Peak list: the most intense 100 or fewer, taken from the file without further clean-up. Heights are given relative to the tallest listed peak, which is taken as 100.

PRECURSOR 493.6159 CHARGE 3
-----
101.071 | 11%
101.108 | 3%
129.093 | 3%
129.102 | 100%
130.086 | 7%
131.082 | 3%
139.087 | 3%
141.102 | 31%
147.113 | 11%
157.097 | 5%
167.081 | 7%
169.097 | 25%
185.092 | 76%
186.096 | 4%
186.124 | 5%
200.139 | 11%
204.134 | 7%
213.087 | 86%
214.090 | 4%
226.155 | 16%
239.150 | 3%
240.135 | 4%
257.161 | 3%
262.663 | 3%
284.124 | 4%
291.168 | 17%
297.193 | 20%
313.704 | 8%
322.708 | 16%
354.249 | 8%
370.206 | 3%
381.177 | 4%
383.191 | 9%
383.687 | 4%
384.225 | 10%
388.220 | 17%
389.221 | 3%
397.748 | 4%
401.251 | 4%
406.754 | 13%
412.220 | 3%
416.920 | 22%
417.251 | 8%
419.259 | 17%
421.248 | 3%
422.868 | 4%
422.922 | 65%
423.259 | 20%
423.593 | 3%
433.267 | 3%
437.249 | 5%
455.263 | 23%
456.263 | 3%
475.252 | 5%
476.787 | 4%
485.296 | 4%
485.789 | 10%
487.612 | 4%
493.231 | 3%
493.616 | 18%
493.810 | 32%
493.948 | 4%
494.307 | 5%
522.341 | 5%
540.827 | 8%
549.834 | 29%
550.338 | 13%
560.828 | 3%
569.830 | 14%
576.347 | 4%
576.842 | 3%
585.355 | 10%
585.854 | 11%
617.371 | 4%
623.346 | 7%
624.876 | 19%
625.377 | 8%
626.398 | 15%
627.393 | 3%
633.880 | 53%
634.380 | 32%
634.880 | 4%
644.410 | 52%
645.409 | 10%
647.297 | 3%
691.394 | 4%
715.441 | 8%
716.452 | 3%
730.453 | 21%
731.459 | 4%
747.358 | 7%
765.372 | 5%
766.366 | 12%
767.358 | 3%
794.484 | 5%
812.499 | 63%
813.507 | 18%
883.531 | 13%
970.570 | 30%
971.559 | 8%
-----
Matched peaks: {"129.102": "y1-H2O", "213.087": "b2", "185.092": "a2", "422.922": "y13+++", "812.499": "y8", "633.880": "y13++", "644.410": "y6", "634.380": "y13++ iso1", "141.102": "internal PA-CO", "970.570": "y10", "549.834": "y11++", "169.097": "internal PA", "455.263": "internal PAKSA", "297.193": "internal PAK", "423.259": "y13+++ iso1", "624.876": "y13-H2O++", "813.507": "y8 iso1", "493.616": "precursor+++", "291.168": "y3", "419.259": "y4", "322.708": "y6++", "226.155": "internal PK", "626.398": "y6-H2O", "406.754": "y8++", "883.531": "y9", "550.338": "y11++ iso1", "585.854": "y12++ iso1", "147.113": "y1", "200.139": "internal AK", "485.789": "y10++", "384.225": "internal PAKS", "645.409": "y6 iso1", "585.355": "y12++", "354.249": "internal PKK", "540.827": "y11-H2O++", "313.704": "y6-H2O++", "625.377": "y13-H2O++ iso1", "715.441": "y7", "623.346": "b13++", "747.358": "b8-NH3", "130.086": "y1-NH3", "794.484": "y8-H2O", "522.341": "internal PAPKK", "186.124": "internal KG", "214.090": "b2 iso1", "576.347": "y12-H2O++", "493.948": "precursor+++ iso1", "691.394": "y14++", "381.177": "b4", "397.748": "y8-H2O++", "284.124": "internal DPA", "634.880": "y13++ iso2", "240.135": "internal APA", "401.251": "y4-H2O", "476.787": "y10-H2O++", "487.612": "precursor-H2O+++", "186.096": "a2 iso1", "412.220": "internal DPAK", "423.593": "y13+++ iso2", "456.263": "internal PAKSA iso1", "101.108": "imm K", "576.842": "y12-NH3++", "433.267": "y9-H2O++"}
Interpretation: PDPAKSAPAPKKGSK
Certainty: secure, 99%
Modified residues: none | Chemical formula: C65H111N19O20 | Monoisotopic mass: 1477.8253 Da | Precursor mass error: +0.4 ppm | Measured neutral mass: 1477.826 Da

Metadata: Sample source (organism): Homo sapiens. Experimental condition: material: ejaculated spermatozoa. Digestion: trypsin. Precursors were fragmented using HCD.